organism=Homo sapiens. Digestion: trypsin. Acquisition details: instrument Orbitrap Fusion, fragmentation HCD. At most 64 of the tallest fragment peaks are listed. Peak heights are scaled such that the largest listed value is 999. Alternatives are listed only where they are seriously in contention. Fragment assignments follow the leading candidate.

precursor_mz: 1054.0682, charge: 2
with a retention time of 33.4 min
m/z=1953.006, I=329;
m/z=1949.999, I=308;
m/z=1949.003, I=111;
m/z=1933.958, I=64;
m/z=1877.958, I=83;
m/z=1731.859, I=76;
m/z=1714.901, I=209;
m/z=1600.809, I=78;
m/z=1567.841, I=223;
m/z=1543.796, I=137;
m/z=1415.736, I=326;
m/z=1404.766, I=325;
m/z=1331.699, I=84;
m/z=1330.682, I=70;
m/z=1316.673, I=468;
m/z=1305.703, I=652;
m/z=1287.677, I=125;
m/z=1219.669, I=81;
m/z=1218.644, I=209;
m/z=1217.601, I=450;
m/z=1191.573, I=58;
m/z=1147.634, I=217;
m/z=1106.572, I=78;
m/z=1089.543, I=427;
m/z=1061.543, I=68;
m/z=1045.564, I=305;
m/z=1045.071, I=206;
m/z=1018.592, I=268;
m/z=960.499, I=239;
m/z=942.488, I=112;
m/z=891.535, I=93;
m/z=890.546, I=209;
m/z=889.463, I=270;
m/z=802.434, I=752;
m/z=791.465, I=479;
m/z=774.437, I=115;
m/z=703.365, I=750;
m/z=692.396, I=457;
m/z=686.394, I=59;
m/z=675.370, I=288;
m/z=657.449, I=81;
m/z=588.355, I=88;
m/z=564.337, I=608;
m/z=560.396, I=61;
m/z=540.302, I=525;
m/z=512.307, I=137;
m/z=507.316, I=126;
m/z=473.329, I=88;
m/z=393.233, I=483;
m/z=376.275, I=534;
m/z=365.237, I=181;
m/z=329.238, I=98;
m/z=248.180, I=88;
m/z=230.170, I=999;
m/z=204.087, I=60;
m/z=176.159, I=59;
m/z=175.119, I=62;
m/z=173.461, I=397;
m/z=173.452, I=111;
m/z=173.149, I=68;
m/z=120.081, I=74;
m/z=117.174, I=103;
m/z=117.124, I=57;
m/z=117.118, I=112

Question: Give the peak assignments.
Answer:
* 376.275 = y1
* 507.316 = y2
* 564.337 = y3
* 692.396 = y4
* 791.465 = y5
* 1018.592 = y7
* 1147.634 = y8
* 1305.703 = y10
* 1404.766 = y11
* 1567.841 = y12
* 1714.901 = y13
* 393.233 = b1
* 540.302 = b2
* 703.365 = b3
* 802.434 = b4
* 889.463 = b5
* 960.499 = b6
* 1089.543 = b7
* 1217.601 = b8
* 1316.673 = b9
* 1415.736 = b10
* 1543.796 = b11
* 1600.809 = b12
* 1731.859 = b13
* 774.437 = y5-NH3
* 942.488 = b6-H2O
* 365.237 = a1
* 512.307 = a2
* 675.370 = a3
* 1061.543 = a7
* 1045.071 = prec-H2O++
* 1045.564 = prec-NH3++
* 120.081 = imm(F)
* 230.170 = whole tag

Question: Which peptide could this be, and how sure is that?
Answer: (tmt)-YFYVSAEQVVQGMK(tmt)
Certainty: near certain
Next best: none in contention

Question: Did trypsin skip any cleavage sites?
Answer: Missed sites: 0.

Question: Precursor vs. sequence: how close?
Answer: That is an error of -0.3 ppm, since the calculated m/z is 1054.0685.